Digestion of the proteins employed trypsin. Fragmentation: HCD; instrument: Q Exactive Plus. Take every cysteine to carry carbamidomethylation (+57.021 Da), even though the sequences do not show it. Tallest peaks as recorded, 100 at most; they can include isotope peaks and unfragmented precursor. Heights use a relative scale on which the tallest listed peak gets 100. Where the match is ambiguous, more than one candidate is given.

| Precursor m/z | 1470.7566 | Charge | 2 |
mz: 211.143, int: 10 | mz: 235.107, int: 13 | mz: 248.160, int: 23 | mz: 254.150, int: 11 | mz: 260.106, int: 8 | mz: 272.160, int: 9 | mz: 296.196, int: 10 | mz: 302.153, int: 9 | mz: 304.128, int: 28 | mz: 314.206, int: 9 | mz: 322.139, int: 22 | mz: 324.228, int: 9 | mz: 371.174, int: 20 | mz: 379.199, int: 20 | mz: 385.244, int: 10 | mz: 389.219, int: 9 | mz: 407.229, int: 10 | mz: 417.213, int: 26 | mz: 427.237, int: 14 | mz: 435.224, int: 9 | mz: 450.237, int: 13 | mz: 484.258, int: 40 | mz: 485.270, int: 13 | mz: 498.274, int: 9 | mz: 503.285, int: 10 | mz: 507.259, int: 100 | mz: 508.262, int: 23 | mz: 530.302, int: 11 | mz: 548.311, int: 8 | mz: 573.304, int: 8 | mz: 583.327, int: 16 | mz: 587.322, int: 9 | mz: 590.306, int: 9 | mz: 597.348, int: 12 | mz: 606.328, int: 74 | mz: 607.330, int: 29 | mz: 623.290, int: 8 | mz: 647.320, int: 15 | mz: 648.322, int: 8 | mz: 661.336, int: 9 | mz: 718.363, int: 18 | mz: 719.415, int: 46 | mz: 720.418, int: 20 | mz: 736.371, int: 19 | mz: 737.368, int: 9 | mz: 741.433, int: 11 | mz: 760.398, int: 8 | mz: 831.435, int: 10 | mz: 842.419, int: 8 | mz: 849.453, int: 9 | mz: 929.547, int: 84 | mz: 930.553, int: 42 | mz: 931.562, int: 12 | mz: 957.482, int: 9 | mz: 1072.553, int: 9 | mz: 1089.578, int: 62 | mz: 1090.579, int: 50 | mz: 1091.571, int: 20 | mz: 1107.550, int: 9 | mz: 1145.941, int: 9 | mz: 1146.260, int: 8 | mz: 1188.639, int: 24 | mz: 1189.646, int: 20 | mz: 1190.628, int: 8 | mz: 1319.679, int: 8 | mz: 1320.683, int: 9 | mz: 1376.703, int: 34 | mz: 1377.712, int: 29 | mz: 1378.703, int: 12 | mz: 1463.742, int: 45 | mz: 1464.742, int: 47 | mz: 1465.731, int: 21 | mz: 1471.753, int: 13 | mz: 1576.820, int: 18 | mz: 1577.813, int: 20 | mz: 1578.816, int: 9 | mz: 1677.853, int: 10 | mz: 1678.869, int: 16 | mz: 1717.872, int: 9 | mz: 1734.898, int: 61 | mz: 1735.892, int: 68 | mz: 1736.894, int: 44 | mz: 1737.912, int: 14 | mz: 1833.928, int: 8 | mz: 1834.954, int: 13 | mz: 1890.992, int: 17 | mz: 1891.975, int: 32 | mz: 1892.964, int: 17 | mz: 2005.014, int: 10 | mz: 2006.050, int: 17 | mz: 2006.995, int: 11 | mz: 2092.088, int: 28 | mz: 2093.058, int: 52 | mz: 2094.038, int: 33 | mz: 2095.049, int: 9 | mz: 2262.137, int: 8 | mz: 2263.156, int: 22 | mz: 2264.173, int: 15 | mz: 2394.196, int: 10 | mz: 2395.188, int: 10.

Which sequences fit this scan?
YASILMGISNGVGTLSGMVCPIIVGAMTK
Conf.: probable
Not ruled out: YASILMGISNGVGTLSGMVCPLIVGAMTK - outside chance

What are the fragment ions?
507.259 (y5); 929.547 (y9); 606.328 (y6); 1735.892 (y17+i); 1089.578 (y10); 1734.898 (y17); 1090.579 (y10+i); 1464.742 (y14+i); 719.415 (y7); 1463.742 (y14); 1736.894 (y17+2i); 930.553 (y9+i); 484.258 (int CPII); 1376.703 (y13); 1377.712 (y13+i); 607.330 (y6+i); 304.128 (b3-H2O); 2092.088 (y21); 417.213 (b4-H2O); 1188.639 (y11); 508.262 (y5+i); 248.160 (y2); 2263.156 (y23+i); 322.139 (b3); 371.174 (int CPI); 1189.646 (y11+i); 720.418 (y7+i); 1577.813 (y15+i); 379.199 (y3); 736.371 (b7); 1576.820 (y15); 718.363 (b7-H2O); 1890.992 (y19); 1678.869 (y16+i); 2264.173 (y23+2i); 1737.912 (y17+3i); 235.107 (b2); 450.237 (y4); 1378.703 (y13+2i); 931.562 (y9+2i); 530.302 (b5-H2O); 254.150 (int ASI-H2O); 407.229 (a4); 296.196 (int SIL-H2O); 2005.014 (y20); 211.143 (int PI); 1677.853 (y16); 385.244 (int ASIL); 831.435 (b8-H2O); 1107.550 (b11); 435.224 (b4); 849.453 (b8); 1578.816 (y15+2i); 661.336 (b6-H2O); 302.153 (int LMG); 1072.553 (y10-NH3); 1717.872 (y17-NH3); 314.206 (int SIL); 1320.683 (y12+i); 272.160 (int ASI); 324.228 (int PII); 737.368 (b7+i); 2262.137 (y23); 548.311 (b5); 1833.928 (y18); 260.106 (int VC); 1319.679 (y12)

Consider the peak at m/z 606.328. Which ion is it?
mz=606.328; ion=y6; description=the last 6 residues (VGAMTK), charge 1+

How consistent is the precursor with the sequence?
m/z calculated: 1470.7569. Resulting error: -0.2 ppm.

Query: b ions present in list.
b2, b3, b4, b5, b7, b8 and b11.